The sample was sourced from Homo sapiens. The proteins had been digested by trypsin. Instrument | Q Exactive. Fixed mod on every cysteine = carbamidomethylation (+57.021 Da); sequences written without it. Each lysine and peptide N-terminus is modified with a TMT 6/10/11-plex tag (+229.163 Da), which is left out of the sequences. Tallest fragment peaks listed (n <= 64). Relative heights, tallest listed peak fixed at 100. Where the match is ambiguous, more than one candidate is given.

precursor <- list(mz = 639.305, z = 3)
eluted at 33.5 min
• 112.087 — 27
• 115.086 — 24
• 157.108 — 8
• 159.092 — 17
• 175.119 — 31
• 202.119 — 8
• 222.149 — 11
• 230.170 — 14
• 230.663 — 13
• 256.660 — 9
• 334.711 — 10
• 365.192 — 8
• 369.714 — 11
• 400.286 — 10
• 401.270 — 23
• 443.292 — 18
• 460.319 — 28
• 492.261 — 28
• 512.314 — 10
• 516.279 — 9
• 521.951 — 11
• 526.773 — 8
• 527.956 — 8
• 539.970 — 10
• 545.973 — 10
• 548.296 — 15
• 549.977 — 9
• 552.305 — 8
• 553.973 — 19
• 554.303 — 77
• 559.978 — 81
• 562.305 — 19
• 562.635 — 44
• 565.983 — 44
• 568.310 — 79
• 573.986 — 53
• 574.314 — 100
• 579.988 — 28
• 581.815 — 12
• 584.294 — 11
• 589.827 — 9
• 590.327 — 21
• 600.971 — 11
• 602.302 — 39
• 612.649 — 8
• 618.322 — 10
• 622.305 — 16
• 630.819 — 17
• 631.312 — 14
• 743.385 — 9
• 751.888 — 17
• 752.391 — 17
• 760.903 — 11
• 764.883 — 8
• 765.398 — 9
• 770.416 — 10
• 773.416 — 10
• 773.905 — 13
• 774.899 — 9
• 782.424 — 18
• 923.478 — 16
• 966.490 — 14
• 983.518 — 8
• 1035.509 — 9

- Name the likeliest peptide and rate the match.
  GRS[Phospho]RS[Phospho]PQRPGWSR (prob. 99%)

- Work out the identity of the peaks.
  immonium R-17 (112.087), y1-18 (157.108), immonium W (159.092), y1 (175.119), b2^2 (222.149), tag ion (230.170), b3-98^2 (256.660), b4-98^2 (334.711), b2 (443.292), y8^2 (492.261), b3-98 (512.314), y9-98^2 (526.773), y5-18 (584.294), y5 (602.302), y8-17 (966.490), y8 (983.518)

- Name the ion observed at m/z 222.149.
  The ion at m/z 222.149 is b2^2, corresponding to the first 2 residues (GR), charge 2+.

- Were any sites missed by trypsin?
  2, after R2 and R4.